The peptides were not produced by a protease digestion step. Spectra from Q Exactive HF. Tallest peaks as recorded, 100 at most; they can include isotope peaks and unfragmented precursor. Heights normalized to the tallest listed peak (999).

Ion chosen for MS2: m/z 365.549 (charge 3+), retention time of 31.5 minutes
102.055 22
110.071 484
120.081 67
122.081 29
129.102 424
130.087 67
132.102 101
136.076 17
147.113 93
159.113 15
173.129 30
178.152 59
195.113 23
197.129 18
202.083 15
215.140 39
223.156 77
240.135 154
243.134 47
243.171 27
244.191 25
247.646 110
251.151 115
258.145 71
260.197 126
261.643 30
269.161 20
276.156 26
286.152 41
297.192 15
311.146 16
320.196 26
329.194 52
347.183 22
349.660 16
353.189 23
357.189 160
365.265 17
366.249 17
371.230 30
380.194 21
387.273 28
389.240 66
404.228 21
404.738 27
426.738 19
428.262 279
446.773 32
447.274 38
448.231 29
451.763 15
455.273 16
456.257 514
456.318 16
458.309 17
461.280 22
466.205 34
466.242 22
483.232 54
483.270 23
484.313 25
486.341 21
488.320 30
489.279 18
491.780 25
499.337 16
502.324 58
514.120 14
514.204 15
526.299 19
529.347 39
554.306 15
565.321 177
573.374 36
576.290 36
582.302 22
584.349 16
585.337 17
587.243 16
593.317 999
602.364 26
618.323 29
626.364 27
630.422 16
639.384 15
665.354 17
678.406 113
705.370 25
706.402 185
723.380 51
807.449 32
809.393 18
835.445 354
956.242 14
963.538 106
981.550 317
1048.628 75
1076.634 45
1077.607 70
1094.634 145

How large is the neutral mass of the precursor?
1093.625 Da, which is the difference m/z − 1.00728 multiplied by 3.

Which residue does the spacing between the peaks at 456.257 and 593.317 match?
The distance between the peaks is 137.060, which fits the residue mass of histidine (H), 137.059.

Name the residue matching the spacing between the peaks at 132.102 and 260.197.
The step is 128.095; lysine (K) has residue mass 128.095 and matches it.

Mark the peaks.
y1+ +I: 132.10
y2+ +K: 260.20
y3+ +E: 389.24
y4+ +I: 502.32
y5+ +H: 639.38
y5++: 320.20
b2+ +RE: 286.15
b3+ +A: 357.19
b4+ +V: 456.26
b5+ +H: 593.32
b6+ +I: 706.40
b7+ +E: 835.45
b8+ +K: 963.54
y2-NH3+: 243.17
y3-H2O+: 371.23
y4-H2O+: 484.31
b5-NH3+: 576.29
a3+: 329.19
a4+: 428.26
a5+: 565.32
a6+: 678.41
a7+: 807.45
parent+: 1094.63
int(IE-CO): 215.14
int(HI-CO): 223.16
int(EK-H2O): 240.14
int(IE): 243.13
int(HI): 251.15
int(EK): 258.15
int(HIE): 380.19
immonium E: 102.06
immonium H: 110.07

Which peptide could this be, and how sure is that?
* REAVHIEKI (0.99)

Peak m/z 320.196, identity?
Peak m/z 320.196 -> y5++: the last 5 residues (HIEKI), charge 2+.